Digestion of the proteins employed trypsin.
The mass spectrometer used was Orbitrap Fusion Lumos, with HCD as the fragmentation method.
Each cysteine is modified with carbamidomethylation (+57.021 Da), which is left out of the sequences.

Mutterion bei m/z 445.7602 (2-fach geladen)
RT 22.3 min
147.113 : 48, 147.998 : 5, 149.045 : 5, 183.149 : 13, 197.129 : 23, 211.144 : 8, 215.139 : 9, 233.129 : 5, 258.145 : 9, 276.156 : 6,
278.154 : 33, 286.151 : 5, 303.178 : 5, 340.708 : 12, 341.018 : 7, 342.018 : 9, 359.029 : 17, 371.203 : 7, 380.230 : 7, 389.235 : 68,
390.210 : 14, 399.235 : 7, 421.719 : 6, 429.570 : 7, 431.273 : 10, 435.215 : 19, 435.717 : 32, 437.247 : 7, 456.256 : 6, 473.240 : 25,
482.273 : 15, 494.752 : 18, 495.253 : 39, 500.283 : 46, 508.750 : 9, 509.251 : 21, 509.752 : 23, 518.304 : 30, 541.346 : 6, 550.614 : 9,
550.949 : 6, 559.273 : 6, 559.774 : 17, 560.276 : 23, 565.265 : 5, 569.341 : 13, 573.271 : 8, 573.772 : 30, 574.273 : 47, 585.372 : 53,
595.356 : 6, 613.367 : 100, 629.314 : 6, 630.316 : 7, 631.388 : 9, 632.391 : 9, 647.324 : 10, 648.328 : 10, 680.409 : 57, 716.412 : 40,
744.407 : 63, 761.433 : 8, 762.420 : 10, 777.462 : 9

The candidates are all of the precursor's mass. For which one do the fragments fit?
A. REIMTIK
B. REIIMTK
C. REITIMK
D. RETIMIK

Answer: C, REITIMK.

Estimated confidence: 0.95
Matched peaks: [(147.113, "y1"), (278.154, "y2"), (286.151, "b2"), (399.235, "b3"), (437.247, "precursor-NH3^2+"), (482.273, "b4-H2O"), (500.283, "b4"), (585.372, "a5"), (595.356, "b5-H2O"), (613.367, "b5"), (716.412, "a6"), (744.407, "b6")]